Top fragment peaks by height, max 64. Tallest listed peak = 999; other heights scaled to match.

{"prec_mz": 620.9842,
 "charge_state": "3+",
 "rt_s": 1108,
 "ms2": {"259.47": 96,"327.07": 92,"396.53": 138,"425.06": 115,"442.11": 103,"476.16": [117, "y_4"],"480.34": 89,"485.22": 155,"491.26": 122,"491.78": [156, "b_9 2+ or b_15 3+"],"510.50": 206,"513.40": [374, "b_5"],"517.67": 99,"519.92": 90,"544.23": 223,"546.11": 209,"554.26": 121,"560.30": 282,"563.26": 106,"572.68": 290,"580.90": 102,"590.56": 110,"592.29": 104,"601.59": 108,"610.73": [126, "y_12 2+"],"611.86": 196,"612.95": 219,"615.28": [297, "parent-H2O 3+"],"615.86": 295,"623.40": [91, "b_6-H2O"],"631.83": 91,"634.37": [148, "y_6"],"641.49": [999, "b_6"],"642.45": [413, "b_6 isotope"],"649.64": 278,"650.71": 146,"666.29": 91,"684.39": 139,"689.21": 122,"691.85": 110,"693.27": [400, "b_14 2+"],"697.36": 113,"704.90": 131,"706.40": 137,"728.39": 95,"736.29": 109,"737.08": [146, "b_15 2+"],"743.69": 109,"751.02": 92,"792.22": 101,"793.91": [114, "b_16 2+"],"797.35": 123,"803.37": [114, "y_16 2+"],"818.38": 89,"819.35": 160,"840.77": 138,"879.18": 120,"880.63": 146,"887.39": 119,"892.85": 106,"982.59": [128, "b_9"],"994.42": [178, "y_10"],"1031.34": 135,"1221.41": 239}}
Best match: RVGTVKPEDSSASASNQK
Match confidence: firm
Close rivals: none
Elemental formula: C75H129N25O30
Precursor error: -1.6 ppm
Bond coverage: 9 of 17
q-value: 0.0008
Observed mass: 1859.931 Da

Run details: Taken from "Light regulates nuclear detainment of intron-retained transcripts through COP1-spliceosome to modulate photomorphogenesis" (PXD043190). The specimen is from Arabidopsis thaliana. Sample details: genotype: DCS5 overexpression (YFP tag); treatment: immunoprecipitation bait DCS5 (YFP tag). Cleavage enzyme: trypsin. The spectra come from Orbitrap Fusion, and fragmentation was by HCD. MS2 resolution: low (0.5 m/z tolerance).